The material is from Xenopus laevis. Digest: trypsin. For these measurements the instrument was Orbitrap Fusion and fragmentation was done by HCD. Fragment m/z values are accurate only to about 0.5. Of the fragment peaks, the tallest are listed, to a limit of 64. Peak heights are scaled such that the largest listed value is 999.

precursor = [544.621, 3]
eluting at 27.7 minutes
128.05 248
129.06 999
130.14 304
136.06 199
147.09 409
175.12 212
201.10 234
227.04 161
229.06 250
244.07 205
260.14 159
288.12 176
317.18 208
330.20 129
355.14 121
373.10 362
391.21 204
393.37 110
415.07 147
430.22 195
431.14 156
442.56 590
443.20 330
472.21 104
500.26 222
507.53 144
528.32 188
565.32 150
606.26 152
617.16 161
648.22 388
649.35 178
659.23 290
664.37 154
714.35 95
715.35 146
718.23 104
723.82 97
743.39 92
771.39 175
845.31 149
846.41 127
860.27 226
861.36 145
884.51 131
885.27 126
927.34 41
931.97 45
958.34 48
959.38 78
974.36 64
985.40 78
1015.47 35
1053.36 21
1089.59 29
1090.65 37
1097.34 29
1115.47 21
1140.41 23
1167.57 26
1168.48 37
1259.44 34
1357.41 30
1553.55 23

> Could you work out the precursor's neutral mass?
From (m/z − 1.00728) × 3 we get 1630.841 Da.

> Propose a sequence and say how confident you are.
DAKDLDKTQDEILK
Probability: 99%
Alternative assignments: nothing close

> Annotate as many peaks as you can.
[(147.09, "y1"), (260.14, "y2"), (373.10, "y3"), (617.16, "y5"), (974.36, "y8"), (1089.59, "y9"), (659.23, "y11(2+)"), (723.82, "y12(2+)"), (430.22, "b4"), (1015.47, "b9"), (1259.44, "b11"), (743.39, "b13(2+)"), (129.06, "y1-H2O"), (355.14, "y3-H2O"), (714.35, "y12-H2O(2+)")]

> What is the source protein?
FERM domain-containing protein (XELAEV_18026974mg, A0A974CWR7), residues 595 to 608.